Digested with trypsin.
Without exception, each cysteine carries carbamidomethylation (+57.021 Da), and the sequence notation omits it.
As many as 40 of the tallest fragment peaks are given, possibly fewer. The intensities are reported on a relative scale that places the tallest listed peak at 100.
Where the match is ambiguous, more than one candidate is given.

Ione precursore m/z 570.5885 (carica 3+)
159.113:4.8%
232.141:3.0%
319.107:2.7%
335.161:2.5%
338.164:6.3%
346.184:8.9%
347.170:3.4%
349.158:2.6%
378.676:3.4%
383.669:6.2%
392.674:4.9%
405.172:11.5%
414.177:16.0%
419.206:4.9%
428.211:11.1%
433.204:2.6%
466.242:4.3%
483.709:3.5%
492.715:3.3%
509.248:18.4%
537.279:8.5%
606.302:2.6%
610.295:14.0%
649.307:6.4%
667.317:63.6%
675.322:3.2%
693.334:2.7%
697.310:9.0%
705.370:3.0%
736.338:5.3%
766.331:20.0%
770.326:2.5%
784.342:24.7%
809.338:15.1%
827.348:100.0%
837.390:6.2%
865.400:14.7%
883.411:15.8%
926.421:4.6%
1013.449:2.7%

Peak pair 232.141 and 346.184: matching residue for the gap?
Difference 114.043, in line with asparagine (N) (residue mass 114.043).

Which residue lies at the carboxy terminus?
Arginine [R].

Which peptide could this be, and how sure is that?
1. LSHQACSVCGTYNGR (high)

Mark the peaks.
{"232.141": "y2", "319.107": "ACS internal", "346.184": "y3", "349.158": "b6²⁺", "383.669": "b7-H2O²⁺", "392.674": "b7²⁺", "405.172": "y7-H2O²⁺", "414.177": "y7²⁺", "433.204": "b8-H2O²⁺", "466.242": "b4", "509.248": "y4", "537.279": "b5", "610.295": "y5", "649.307": "y6-H2O", "667.317": "y6", "697.310": "b6", "766.331": "b7-H2O", "784.342": "b7", "809.338": "y7-H2O", "827.348": "y7", "865.400": "b8-H2O", "883.411": "b8", "926.421": "y8", "1013.449": "y9"}